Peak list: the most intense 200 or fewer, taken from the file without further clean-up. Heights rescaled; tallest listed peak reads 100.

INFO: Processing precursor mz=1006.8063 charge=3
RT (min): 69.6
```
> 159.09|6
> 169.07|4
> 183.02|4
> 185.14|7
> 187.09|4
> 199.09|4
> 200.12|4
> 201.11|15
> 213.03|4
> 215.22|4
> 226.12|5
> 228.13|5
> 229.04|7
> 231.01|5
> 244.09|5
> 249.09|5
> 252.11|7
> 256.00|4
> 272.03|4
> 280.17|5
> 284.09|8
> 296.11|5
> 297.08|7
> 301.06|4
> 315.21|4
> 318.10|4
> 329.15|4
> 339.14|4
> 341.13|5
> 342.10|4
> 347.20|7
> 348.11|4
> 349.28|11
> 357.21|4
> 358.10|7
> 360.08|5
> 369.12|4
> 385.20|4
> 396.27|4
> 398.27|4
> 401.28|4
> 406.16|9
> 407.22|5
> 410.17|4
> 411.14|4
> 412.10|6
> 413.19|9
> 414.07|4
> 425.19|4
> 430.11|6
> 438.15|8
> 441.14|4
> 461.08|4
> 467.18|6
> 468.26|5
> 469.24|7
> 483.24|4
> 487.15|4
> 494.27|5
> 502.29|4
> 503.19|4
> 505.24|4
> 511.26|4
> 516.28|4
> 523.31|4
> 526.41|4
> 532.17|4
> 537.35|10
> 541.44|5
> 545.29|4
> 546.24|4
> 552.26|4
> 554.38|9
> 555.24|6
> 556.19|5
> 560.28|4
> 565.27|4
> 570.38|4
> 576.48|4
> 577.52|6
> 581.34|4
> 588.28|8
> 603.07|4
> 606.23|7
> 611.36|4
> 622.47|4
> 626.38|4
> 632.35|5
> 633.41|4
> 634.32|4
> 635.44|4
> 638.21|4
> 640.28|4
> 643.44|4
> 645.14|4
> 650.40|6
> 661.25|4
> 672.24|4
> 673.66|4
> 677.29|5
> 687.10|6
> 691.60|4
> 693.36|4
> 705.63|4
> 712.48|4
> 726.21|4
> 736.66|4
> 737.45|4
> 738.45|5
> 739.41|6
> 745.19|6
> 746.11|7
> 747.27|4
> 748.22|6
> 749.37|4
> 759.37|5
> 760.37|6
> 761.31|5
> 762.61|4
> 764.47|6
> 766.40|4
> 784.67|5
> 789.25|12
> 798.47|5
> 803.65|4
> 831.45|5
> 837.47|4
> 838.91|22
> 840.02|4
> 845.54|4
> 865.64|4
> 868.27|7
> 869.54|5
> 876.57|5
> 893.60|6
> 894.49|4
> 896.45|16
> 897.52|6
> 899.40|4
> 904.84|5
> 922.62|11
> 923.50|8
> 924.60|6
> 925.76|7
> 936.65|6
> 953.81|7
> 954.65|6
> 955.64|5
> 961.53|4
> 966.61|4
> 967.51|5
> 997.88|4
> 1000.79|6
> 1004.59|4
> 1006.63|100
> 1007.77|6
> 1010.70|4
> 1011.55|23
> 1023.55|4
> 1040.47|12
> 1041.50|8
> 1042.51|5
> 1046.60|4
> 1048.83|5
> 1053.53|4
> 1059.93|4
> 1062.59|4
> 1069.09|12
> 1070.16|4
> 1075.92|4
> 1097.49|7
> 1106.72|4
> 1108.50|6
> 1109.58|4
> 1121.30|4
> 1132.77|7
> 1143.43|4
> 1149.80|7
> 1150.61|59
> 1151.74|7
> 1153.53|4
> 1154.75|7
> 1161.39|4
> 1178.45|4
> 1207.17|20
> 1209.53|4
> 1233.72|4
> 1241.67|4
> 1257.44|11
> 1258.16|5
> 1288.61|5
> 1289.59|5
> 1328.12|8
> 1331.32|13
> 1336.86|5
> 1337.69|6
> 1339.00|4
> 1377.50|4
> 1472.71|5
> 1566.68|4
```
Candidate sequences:
* DLEFTIYDDDDVSPFLEGLEER[+10.0083]PQR[+10.0083]: confident
Mods: a heavy SILAC label on R22 and a heavy SILAC label on R25 | Molecular formula: C120[13C]12H196N24[15N]8O48 | Calculated monoisotopic mass: 3017.4045 Da | Mass error: -2.5 ppm | Bonds covered: 13 of 24 | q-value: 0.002 | Source protein: Proteasome subunit alpha type-1 (PSMA1, P25786) | Location: 218-242 | Species: Homo sapiens | Order not fixed by the main ion series: D1-L2, D11-S13, P14-E17, G18-E21, P23-Q24
Marked peaks: y1 185.14, y3 410.17, y4 576.48, y8 1004.59, y12^2+ 746.11, y15^2+ 896.45, y17^2+ 1011.55, y18^2+ 1069.09, y19^2+ 1150.61, y20^2+ 1207.17, y22^2+ 1331.32, b2 229.04, b3 358.10, b4 505.24, b5 606.23, y2-NH3 296.11, b5-H2O 588.28, a2 201.11, y14^2+ or y21^3+ 838.91

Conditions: Sampled organism(s): Homo sapiens. Sample details: strain: HEK293 Flp-In T-REx; material: whole cell lysate; medium: SILAC DMEM high glucose with 10% dialyzed FBS; time: 72 h after siRNA transfection; silac mix: TRABD siRNA versus non-targeting siRNA. Digestion enzyme: trypsin. The instrument was Orbitrap Ascend, and the fragmentation method was HCD. Expect fragment mass errors of up to 0.5 m/z.